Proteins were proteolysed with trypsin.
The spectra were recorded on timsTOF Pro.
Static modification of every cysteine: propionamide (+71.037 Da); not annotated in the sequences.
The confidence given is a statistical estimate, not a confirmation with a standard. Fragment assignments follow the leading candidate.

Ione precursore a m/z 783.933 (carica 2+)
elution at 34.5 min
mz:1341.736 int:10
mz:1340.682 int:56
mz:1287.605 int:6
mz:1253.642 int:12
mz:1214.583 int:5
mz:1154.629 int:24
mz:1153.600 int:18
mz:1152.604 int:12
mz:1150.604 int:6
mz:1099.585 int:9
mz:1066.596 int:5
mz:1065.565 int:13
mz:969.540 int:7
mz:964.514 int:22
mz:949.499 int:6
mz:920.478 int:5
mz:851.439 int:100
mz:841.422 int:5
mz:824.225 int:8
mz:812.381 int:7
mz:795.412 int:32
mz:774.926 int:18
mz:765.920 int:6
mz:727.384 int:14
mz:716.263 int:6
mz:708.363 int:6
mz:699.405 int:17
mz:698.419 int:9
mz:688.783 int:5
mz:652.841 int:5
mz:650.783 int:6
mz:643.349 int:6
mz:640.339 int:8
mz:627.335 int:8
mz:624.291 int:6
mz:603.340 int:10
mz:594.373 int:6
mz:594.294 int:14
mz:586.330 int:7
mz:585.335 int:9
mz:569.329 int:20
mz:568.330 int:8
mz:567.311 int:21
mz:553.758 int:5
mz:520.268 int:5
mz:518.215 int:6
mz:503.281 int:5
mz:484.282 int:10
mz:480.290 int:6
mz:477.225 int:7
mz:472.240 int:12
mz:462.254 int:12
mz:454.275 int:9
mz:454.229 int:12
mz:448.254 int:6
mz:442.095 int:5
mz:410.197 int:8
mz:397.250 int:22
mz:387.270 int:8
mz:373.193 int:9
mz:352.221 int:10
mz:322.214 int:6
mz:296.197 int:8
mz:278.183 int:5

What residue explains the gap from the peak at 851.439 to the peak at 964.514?
The gap equals 113.075 and corresponds to leucine or isoleucine (L/I), which has a residue mass of 113.084.

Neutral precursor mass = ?
Applying (m/z − 1.00728) × 2 yields 1565.851 Da.

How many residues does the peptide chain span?
Length: 15 residues.

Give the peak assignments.
296.20 [b3-H2O]; 397.25 [b4-H2O]; 484.28 [b5-H2O]; 568.33 [y5]; 585.34 [b6-H2O]; 603.34 [b6]; 627.34 [y12++]; 698.42 [b7-H2O]; 727.38 [y14++]; 774.93 [prec-H2O++]; 851.44 [y8]; 964.51 [y9]; 1065.57 [y10]; 1152.60 [y11]; 1253.64 [y12]; 1340.68 [y13]

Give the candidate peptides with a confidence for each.
ILSTSTIGPEGVHQK (near certain)

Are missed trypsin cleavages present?
The peptide contains none.

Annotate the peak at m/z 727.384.
m/z 727.384: y14++, the last 14 residues (LSTSTIGPEGVHQK), charge 2+.